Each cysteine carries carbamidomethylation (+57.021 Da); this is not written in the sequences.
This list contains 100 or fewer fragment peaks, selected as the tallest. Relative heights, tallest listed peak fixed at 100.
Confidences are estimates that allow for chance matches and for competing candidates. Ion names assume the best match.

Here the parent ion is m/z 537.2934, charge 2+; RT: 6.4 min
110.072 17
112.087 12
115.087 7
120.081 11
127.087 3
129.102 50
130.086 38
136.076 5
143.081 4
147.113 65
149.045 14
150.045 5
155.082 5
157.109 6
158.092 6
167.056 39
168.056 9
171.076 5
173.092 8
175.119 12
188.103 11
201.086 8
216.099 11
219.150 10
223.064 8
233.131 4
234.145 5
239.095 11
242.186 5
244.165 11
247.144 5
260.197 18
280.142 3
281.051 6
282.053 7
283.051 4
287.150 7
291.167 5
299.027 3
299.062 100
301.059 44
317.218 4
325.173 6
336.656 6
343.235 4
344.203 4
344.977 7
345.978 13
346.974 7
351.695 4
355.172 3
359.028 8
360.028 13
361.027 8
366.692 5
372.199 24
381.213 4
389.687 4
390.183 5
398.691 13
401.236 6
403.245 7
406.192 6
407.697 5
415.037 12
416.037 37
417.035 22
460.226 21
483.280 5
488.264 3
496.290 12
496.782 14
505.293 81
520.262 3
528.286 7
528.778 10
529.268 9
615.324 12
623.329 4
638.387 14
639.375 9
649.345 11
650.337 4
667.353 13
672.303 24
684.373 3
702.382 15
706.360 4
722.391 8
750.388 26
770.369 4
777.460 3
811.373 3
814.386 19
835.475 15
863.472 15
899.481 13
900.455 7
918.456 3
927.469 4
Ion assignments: 147.113 = y1 +K, 260.197 = y2 +I, 702.382 = y6, 351.695 = y6^2, 216.099 = b2 +NT, 372.199 = b3 +R, 667.353 = b6 +PPT, 814.386 = b7 +M(+15.99), 407.697 = b7^2, 927.469 = b8 +I, 129.102 = y1-H2O, 130.086 = y1-NH3, 242.186 = y2-H2O, 343.235 = y3-CH4SO, 638.387 = y6-CH4SO, 684.373 = y6-H2O, 355.172 = b3-NH3, 649.345 = b6-H2O, 325.173 = b6-H2O^2, 750.388 = b7-CH4SO, 398.691 = b7-H2O^2, 863.472 = b8-CH4SO, 188.103 = a2, 344.203 = a3, 899.481 = a8, 505.293 = p-CH4SO^2, 528.286 = p-H2O^2, 528.778 = p-NH3^2, 112.087 = Imm-R-NH3
Sequences that fit: {"NTRPPTM(+15.99)IK": 0.99}
Modifications: oxidation on M7
Molecular formula: C45H80N14O14S
Mass error: +2.2 ppm
Intensity explained: 41%
Backbone bonds with an ion: 5 of 8
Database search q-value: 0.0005
Probable co-eluting peptide: VFRPDGNGGR [z=2] - 175.119 = y1, 247.144 = b2, 403.245 = b3, 460.226 = y5, 615.324 = b5, 672.303 = y7

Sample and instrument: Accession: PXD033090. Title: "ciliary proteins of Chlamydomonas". Sample source (organism): Chlamydomonas reinhardtii. Sample conditions: strain: 21gr (CC-1690, mt+); genotype: wild type; material: cilia. Protease used: trypsin. Note that the data were acquired on Q Exactive HF with HCD fragmentation.